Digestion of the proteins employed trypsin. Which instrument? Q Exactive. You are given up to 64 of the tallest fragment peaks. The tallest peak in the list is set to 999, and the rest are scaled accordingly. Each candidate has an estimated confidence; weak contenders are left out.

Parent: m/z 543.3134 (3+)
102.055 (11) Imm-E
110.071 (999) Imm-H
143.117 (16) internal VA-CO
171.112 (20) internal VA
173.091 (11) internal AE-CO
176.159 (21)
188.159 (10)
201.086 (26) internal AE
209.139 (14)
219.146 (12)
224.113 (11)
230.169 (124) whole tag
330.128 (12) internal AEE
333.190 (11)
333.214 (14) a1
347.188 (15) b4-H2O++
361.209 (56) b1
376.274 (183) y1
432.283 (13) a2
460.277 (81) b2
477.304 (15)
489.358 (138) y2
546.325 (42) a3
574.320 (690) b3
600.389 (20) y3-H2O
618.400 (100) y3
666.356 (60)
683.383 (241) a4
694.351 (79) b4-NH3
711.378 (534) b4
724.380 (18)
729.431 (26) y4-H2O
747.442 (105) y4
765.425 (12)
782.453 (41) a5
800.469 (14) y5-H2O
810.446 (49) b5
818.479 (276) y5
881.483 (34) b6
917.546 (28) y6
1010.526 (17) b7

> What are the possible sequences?
(+229.16)-MVNHVAEELK(+229.16)
Confidence in the match: very strong, 99%

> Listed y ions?
y1, y2, y3, y4, y5 and y6.

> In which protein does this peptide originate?
Peptidase M20 dimerisation domain-containing protein (NEMVEDRAFT_v1g183701, A7RZC0), residues 46 to 55.